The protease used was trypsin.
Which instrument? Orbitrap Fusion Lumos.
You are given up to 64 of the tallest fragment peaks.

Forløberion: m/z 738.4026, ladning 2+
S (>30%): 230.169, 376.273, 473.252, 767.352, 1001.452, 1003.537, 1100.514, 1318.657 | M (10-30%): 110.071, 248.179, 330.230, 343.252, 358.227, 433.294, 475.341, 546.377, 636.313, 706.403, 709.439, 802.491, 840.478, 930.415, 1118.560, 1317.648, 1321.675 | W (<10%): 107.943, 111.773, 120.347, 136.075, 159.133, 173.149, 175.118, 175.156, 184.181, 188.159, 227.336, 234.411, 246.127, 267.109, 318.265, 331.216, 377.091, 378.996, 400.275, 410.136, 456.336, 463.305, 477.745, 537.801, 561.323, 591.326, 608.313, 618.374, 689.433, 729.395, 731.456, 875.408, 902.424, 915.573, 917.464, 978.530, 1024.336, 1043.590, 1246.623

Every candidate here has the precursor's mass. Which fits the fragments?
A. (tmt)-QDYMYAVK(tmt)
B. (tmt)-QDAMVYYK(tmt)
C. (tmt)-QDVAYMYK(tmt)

Option: A; peptide: (tmt)-QDYMYAVK(tmt).

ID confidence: high
Fragment ions: 376.273 [y1], 475.341 [y2], 546.377 [y3], 709.439 [y4], 840.478 [y5], 1003.537 [y6], 1118.560 [y7], 358.227 [b1], 473.252 [b2], 636.313 [b3], 767.352 [b4], 930.415 [b5], 1001.452 [b6], 1100.514 [b7], 330.230 [a1], 608.313 [a3], 902.424 [a5], 729.395 [precursor-H2O 2+], 410.136 [internal-DYM], 136.075 [immonium Y], 230.169 [intact tag]